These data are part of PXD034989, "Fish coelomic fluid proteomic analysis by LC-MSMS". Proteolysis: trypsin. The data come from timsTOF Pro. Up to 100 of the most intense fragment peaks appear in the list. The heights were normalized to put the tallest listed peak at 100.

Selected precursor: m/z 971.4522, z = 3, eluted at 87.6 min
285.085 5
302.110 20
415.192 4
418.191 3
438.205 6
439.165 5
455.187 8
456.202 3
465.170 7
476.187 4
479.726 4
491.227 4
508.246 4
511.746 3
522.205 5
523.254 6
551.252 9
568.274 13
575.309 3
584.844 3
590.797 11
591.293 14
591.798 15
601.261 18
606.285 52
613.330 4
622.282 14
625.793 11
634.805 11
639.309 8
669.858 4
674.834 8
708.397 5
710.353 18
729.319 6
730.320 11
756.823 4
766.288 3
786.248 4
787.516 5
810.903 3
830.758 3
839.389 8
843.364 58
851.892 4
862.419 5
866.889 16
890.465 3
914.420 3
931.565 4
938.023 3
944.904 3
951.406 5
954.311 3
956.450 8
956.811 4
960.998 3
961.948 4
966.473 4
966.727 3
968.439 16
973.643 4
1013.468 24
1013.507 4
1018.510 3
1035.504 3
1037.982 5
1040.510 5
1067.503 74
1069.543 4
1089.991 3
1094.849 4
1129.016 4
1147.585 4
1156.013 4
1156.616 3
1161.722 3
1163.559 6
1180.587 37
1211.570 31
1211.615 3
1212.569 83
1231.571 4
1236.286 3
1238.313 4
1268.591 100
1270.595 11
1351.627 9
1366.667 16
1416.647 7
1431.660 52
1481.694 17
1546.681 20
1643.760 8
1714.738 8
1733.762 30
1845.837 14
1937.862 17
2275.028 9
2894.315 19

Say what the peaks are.
438.205: y_4
601.261: y_5 +Y
729.319: y_6 +Q
843.364: y_7 +N
956.450: y_8 +I
1013.468: y_9 +G
1211.570: y_11 +PT
606.285: y_11++
1268.591: y_12 +G
634.805: y_12++
1431.660: y_13 +Y
1546.681: y_14 +D
866.889: y_15++ +W
1845.837: y_16 +I
455.187: b_3 +QYY
568.274: b_4 +I
639.309: b_5 +A
710.353: b_6 +A
839.389: b_7 +E
968.439: b_8 +E
1067.503: b_9 +V
1180.587: b_10 +I
1366.667: b_11 +W
1481.694: b_12 +D
625.793: y_12-H2O++
1714.738: y_15-H2O
914.420: y_16-H2O++
1129.016: y_20-NH3++
551.252: b_4-NH3
622.282: b_5-NH3
951.406: b_8-NH3
1163.559: b_10-NH3

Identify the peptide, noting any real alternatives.
QYYIAAEEVIWDYGPTGINQYSGM(ox)K [very strong, 99%]